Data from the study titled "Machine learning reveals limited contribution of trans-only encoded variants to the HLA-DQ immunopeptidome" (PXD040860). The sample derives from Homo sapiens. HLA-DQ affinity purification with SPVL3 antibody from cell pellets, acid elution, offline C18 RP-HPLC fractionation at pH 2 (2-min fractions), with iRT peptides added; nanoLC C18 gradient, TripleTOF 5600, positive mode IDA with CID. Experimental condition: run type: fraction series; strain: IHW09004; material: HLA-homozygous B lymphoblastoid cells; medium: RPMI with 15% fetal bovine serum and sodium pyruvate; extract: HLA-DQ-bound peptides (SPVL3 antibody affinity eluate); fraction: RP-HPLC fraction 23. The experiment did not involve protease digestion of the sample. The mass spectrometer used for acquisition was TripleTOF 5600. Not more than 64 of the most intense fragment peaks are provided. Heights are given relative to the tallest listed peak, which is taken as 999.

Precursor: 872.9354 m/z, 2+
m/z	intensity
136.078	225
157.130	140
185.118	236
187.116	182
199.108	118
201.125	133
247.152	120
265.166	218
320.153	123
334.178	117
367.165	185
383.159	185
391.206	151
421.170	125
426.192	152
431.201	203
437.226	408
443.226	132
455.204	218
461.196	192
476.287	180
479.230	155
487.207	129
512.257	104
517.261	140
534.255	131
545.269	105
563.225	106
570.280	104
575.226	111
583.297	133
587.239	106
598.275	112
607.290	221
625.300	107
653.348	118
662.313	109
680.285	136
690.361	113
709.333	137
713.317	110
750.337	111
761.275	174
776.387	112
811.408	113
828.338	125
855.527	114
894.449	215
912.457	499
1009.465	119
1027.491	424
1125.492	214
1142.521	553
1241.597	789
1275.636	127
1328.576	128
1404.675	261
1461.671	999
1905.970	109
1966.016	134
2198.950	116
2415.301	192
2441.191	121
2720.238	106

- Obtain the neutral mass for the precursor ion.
  That works out to 1743.856 Da: (m/z − 1.00728) × 2.

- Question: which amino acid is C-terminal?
  D, that is, aspartate.

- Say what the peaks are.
  136.078 immonium Y, 157.130 a2, 391.206 internal-AVGY, 437.226 y3, 563.225 y9-NH3²⁺, 811.408 y6, 894.449 y7-H2O, 912.457 y7, 1009.465 y8-H2O, 1027.491 y8, 1125.492 y9-NH3, 1142.521 y9, 1241.597 y10, 1404.675 y11, 1461.671 y12

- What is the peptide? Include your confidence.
  IAVGYVDDTQFVRFD (confident, 99%)

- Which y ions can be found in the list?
  y3, y6, y7, y8, y9, y10, y11 and y12.

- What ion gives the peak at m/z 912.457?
  Ion y7 is the peak at m/z 912.457: the last 7 residues (TQFVRFD), charge 1+.